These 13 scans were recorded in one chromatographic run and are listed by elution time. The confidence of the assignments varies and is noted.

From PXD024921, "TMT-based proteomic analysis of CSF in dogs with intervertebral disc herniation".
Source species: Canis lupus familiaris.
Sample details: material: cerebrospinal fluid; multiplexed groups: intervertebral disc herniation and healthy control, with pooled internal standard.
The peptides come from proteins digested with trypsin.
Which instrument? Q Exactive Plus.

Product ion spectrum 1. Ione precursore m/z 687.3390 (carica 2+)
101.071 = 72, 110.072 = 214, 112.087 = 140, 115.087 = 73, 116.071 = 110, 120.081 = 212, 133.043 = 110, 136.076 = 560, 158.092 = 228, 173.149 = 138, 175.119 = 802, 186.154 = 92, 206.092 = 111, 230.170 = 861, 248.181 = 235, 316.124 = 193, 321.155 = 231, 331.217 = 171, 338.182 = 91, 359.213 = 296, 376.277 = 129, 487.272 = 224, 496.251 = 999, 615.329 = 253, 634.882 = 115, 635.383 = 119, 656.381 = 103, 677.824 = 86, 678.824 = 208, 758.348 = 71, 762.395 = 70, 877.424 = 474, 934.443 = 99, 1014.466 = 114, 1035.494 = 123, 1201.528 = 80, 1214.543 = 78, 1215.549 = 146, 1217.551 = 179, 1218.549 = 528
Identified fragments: y1 (175.119); y2 (338.182); y4 (496.251); y8 (1014.466); b1 (359.213); b5 (877.424); b6 (934.443); b7 (1035.494); y1-NH3 (158.092); y2-NH3 (321.155); a1 (331.217); Q immonium (101.071); R-NH3 immonium (112.087); F immonium (120.081); Y immonium (136.076); whole tag (230.170)
Best match: [TMT6plex]-EEQFNGTYR picked at isotope +1
P(correct): 95%
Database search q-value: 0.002 | Observed mass: 1372.663 Da (M+1 peak)

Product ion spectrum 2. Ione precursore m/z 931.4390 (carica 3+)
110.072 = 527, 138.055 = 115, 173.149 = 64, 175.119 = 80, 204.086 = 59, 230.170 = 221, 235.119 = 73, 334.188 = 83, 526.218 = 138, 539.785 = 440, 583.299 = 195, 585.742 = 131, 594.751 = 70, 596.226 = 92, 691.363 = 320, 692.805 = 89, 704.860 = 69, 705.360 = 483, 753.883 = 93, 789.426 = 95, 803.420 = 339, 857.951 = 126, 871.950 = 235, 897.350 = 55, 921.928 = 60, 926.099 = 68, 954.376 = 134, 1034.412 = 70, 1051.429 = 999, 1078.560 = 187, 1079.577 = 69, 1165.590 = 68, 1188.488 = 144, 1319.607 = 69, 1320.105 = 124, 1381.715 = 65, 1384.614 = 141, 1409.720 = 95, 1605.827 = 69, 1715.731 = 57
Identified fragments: y1 (175.119); b7 (1051.429); whole tag (230.170)
Best match: [TMT6plex]-SC[Carbamidomethyl]PTC[Carbamidomethyl]TDSLLN[Deamidated]GDFIITYDVNR picked at isotope +1
P(correct): 40%
Competing matches: [TMT6plex]-SC[Carbamidomethyl]PTC[Carbamidomethyl]TDSLLNGDFIITYDVN[Deamidated]R picked at isotope +1 (10%); other (50%)
Observed mass: 2791.295 Da (M+1 peak)

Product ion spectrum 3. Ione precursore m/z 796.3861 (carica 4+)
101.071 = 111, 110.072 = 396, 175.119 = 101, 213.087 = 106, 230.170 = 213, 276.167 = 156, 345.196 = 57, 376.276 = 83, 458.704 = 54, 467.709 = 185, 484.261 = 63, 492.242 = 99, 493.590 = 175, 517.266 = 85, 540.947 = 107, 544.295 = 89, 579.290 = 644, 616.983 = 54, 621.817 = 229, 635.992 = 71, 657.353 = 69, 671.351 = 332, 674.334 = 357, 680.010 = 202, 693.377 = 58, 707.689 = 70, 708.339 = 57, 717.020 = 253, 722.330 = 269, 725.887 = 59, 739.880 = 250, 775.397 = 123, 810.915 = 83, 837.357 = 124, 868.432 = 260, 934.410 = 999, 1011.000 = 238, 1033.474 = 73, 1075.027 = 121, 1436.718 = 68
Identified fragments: y1 (175.119); y2 (276.167); y4 (492.242); y6 (722.330); y7 (837.357); y8 (934.410); y8(2+) (467.709); y9 (1033.474); b3 (544.295); b9(2+) (621.817); b10(2+) (671.351); b11(2+) (739.880); b11(3+) (493.590); b12(2+) (775.397); b12(3+) (517.266); b13(2+) (810.915); b13(3+) (540.947); b14(2+) (868.432); b14(3+) (579.290); b15(3+) (616.983); b16(3+) (635.992); b17(2+) (1011.000); b17(3+) (674.334); b18(2+) (1075.027); b18(3+) (717.020); y8-H2O(2+) (458.704); b7-NH3(2+) (484.261); internal PD (213.087); Q immonium (101.071); H immonium (110.072); whole tag (230.170)
Best match: [TMT6plex]-GQEGVQREEVHAADLGDQVPDTESETR picked at isotope +1
P(correct): 99%
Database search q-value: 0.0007 | Taxon: Canis lupus | Observed mass: 3181.515 Da (M+1 peak)

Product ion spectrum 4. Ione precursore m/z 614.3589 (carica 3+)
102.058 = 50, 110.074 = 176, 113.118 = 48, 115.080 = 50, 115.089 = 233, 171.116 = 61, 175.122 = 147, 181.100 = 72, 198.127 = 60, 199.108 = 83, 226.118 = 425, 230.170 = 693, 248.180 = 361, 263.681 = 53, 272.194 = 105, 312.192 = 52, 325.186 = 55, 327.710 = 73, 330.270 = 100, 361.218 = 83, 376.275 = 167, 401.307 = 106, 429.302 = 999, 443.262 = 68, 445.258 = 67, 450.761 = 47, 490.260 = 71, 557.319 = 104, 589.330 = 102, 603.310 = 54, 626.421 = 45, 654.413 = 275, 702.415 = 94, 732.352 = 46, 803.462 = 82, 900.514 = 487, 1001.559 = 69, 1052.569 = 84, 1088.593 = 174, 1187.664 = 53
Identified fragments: y1 (175.122); y3 (361.218); y4 (490.260); y5 (589.330); y6 (702.415); y7 (803.462); y8 (900.514); y8(2+) (450.761); y9 (1001.559); y10 (1088.593); y11 (1187.664); b2 (429.302); b3(2+) (263.681); b4 (654.413); b4(2+) (327.710); a1 (330.270); a2 (401.307); a4 (626.421); internal TP (199.108); internal PQ (226.118); internal PTL (312.192); internal PQV (325.186); whole tag (230.170)
Best match: K[TMT6plex]APQVSTPTLVEVSR
P(correct): 90%
Competing matches: [TMT6plex]-KAPQVSTPTLVEVSR (5%)
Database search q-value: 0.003 | Taxon: Canis lupus | Observed mass: 1840.055 Da

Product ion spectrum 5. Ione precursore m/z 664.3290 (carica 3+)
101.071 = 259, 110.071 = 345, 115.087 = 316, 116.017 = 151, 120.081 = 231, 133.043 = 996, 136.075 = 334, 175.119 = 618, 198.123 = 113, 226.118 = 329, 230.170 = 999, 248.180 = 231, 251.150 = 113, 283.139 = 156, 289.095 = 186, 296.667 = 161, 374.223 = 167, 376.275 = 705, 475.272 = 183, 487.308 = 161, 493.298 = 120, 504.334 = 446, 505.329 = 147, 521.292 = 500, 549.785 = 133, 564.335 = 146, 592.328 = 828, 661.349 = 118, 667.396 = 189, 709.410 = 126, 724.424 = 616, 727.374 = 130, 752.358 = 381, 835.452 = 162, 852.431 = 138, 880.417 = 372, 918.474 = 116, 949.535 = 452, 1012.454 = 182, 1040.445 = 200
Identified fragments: y1 (376.275); y2 (504.334); y3 (667.396); y4 (724.424); y6 (949.535); y6(2+) (475.272); b2 (374.223); b3 (521.292); b4 (592.328); b5 (752.358); b6 (880.417); b7 (1040.445); y2-NH3 (487.308); y5-NH3 (835.452); a3 (493.298); a4 (564.335); a7 (1012.454); internal PQ-CO (198.123); internal PQ (226.118); internal PQG (283.139); internal C[Carbamidomethyl]Q (289.095); Q immonium (101.071); F immonium (120.081); C(cam) immonium (133.043); Y immonium (136.075); whole tag (230.170)
Best match: [TMT6plex]-GSFAC[Carbamidomethyl]QC[Carbamidomethyl]PQGYQK[TMT6plex] picked at isotope +2
P(correct): 99%
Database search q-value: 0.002 | Taxon: Canis lupus | Observed mass: 1989.965 Da (M+2 peak)

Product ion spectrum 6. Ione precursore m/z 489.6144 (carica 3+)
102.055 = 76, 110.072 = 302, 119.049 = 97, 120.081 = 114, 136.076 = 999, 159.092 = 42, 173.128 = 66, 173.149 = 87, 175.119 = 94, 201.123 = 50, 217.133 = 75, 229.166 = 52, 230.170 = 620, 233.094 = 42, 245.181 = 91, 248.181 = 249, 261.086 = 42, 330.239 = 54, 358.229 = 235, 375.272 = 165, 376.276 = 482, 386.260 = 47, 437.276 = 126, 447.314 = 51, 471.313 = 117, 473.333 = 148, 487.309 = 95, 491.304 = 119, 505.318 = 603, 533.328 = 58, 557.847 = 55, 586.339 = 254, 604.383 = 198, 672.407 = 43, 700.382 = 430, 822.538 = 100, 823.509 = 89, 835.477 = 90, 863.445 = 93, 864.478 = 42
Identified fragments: y1 (376.276); y2 (505.318); y3 (604.383); b1 (358.229); b2 (471.313); b3 (586.339); b4 (700.382); b5 (863.445); y2-H2O (487.309); E immonium (102.055); Y immonium (136.076); whole tag (230.170)
Best match: [TMT6plex]-QIN[Deamidated]NYVEK[TMT6plex]
P(correct): 98%
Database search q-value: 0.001 | Observed mass: 1465.821 Da

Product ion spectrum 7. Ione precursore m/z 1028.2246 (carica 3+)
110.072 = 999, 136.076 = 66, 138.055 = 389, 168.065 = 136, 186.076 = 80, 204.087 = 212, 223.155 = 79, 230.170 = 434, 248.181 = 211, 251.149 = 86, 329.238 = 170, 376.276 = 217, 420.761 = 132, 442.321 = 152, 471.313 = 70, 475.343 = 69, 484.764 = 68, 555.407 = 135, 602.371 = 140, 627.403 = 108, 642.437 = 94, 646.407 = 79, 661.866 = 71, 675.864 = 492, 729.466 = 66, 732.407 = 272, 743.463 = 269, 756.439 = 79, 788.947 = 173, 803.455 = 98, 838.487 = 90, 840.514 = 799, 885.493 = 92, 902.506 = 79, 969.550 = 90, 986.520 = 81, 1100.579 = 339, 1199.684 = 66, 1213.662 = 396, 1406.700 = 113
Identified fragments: y1 (376.276); y2 (475.343); y4 (646.407); y5 (743.463); y6 (840.514); y6(2+) (420.761); y7 (969.550); y10 (1406.700); b2 (471.313); b4 (627.403); b5 (756.439); b6 (885.493); b8 (1100.579); b9 (1213.662); b10(2+) (675.864); b11(2+) (732.407); b12(2+) (788.947); b13(2+) (838.487); internal IH-CO (223.155); internal IH (251.149); H immonium (110.072); Y immonium (136.076); whole tag (230.170)
Best match: [TMT6plex]-LQGVEETNIHLLVC[Carbamidomethyl]NYEPPGNVK[TMT6plex] picked at isotope +1
P(correct): 99%
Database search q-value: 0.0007 | Observed mass: 3081.652 Da (M+1 peak)

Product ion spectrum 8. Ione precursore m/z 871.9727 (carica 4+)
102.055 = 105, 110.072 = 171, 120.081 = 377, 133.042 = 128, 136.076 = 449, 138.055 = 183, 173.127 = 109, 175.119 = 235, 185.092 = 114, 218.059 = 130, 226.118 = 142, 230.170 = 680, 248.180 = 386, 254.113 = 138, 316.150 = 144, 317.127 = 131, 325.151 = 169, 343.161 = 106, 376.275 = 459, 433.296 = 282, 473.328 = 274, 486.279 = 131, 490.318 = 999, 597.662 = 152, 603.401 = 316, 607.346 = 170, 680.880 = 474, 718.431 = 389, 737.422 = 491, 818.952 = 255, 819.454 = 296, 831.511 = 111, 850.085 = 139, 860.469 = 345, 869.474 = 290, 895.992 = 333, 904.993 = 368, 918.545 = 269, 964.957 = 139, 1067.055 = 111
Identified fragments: y1 (376.275); y2 (433.296); y3 (490.318); y4 (603.401); y5 (718.431); y6 (831.511); y7 (918.545); b5(2+) (486.279); b7(2+) (607.346); b8(2+) (680.880); b9(2+) (737.422); b10(2+) (818.952); b11(2+) (869.474); b12(2+) (904.993); b11-H2O(2+) (860.469); b12-H2O(2+) (895.992); b16-H2O(2+) (1067.055); internal PS (185.092); internal C[Carbamidomethyl]G (218.059); internal SLD (316.150); internal VC[Carbamidomethyl]G (317.127); internal APSS (343.161); E immonium (102.055); F immonium (120.081); C(cam) immonium (133.042); Y immonium (136.076); whole tag (230.170); b10(2+) M+1 (819.454)
Best match: [TMT6plex]-GPDK[TMT6plex]DIEFIYTAPSSAVC[Carbamidomethyl]GVSLDIGGK[TMT6plex] picked at isotope +1
P(correct): 99%
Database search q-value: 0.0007 | Observed mass: 3483.862 Da (M+1 peak)

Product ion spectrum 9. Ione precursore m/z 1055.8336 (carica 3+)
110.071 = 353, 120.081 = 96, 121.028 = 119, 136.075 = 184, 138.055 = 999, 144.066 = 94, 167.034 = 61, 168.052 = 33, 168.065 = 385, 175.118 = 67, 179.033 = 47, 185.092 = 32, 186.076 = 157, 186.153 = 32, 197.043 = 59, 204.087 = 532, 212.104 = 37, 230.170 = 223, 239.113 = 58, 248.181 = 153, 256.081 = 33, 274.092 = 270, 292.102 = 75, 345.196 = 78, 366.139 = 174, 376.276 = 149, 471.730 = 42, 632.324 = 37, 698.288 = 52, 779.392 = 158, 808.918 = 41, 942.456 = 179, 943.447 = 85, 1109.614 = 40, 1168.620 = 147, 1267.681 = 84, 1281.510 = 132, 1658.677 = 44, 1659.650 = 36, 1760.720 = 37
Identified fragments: y1 (175.118); y5 (698.288); y10 (1281.510); y13 (1658.677); b1 (345.196); b3 (632.324); b4 (779.392); b5 (942.456); b7 (1168.620); b8 (1267.681); b11-H2O(2+) (808.918); H immonium (110.071); F immonium (120.081); Y immonium (136.075); whole tag (230.170)
Best match: [TMT6plex]-DWTFYLLVHTEFTPNEQDEFSC[Carbamidomethyl]R picked at isotope +2
P(correct): 90%
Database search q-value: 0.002 | Taxon: Canis lupus | Observed mass: 3164.479 Da (M+2 peak)

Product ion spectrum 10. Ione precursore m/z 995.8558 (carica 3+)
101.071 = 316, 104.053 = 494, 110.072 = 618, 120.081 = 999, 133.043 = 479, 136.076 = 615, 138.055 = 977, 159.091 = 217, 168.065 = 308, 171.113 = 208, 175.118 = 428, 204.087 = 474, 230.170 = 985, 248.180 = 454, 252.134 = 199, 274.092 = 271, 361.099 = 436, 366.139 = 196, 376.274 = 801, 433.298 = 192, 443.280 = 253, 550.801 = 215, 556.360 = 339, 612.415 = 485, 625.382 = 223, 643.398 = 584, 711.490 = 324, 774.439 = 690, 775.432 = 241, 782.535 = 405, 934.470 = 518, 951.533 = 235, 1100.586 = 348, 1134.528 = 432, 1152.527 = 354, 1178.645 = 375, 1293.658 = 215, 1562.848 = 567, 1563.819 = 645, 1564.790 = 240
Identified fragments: y1 (175.118); y8 (951.533); y11 (1178.645); y12 (1293.658); y15 (1562.848); b2 (443.280); b3 (556.360); b4 (643.398); b5 (774.439); b6 (934.470); b8 (1152.527); b4-H2O (625.382); b8-H2O (1134.528); M immonium (104.053); F immonium (120.081); C(cam) immonium (133.043); whole tag (230.170)
Best match: [TMT6plex]-NVLSMC[Carbamidomethyl]MSVVAPTADGGLNLTSTFLR picked at isotope +2
P(correct): 90%
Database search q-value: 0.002 | Observed mass: 2984.546 Da (M+2 peak)

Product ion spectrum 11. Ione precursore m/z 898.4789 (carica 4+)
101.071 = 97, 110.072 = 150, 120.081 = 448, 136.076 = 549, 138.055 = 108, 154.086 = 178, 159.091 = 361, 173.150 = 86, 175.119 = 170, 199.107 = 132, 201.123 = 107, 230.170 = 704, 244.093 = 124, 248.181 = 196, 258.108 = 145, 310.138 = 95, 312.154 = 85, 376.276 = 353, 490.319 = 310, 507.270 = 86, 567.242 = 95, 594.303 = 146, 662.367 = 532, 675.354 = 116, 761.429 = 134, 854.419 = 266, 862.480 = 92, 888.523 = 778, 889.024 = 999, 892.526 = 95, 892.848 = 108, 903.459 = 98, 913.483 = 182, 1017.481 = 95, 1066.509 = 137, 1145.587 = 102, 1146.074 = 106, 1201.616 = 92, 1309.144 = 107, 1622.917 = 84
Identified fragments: y1 (376.276); y2 (490.319); y4 (662.367); y5 (761.429); y6 (862.480); b2 (507.270); b3 (594.303); b5 (854.419); b6 (1017.481); b16(2+) (1201.616); Q immonium (101.071); Y immonium (136.076); whole tag (230.170)
Best match: [TMT6plex]-NYSPYYNTIDDLK[TMT6plex]DQIVDLTVGN[Deamidated]NK[TMT6plex]
P(correct): 80%
Competing matches: [TMT6plex]-NYSPYYNTIDDLK[TMT6plex]DQIVDLTVGNN[Deamidated]K[TMT6plex] (10%); other (10%)
Taxon: Homo sapiens | Observed mass: 3589.886 Da

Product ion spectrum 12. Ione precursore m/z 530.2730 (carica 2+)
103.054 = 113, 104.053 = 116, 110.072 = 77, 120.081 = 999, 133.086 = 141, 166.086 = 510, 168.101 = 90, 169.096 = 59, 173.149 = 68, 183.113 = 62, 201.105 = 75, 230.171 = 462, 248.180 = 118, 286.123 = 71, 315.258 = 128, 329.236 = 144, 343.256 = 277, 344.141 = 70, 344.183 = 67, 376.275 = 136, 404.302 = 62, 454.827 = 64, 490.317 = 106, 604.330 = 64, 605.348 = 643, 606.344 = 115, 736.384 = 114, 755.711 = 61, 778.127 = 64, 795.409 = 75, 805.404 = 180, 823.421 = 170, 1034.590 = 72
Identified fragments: y1 (166.086); b1 (343.256); b2 (490.317); b3 (605.348); b4 (736.384); b5 (823.421); b5-H2O (805.404); a1 (315.258); M immonium (104.053); F immonium (120.081); whole tag (230.171)
Best match: [TMT6plex]-LFDMSAF
P(correct): 99%
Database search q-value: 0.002 | Taxon: Canis lupus | Observed mass: 1058.531 Da

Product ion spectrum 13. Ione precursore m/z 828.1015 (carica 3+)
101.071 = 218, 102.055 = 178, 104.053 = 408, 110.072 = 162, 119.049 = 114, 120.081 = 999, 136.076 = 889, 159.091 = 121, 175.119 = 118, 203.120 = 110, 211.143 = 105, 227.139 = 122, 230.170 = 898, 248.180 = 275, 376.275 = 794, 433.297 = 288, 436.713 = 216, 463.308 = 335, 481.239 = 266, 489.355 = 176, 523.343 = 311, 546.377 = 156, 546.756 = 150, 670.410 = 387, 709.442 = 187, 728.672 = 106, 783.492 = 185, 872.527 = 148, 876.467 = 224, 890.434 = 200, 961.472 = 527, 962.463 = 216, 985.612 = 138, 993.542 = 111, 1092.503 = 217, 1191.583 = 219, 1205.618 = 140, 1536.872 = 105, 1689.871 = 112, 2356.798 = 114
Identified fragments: y1 (376.275); y2 (523.343); y3 (670.410); y4 (783.492); b6 (890.434); b7 (961.472); b8 (1092.503); b9 (1191.583); E immonium (102.055); M immonium (104.053); F immonium (120.081); Y immonium (136.076); whole tag (230.170)
Best match: [TMT6plex]-DLDSTEAMVMVNYIFFK[TMT6plex] picked at isotope +1
P(correct): 98%
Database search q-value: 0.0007 | Observed mass: 2481.283 Da (M+1 peak)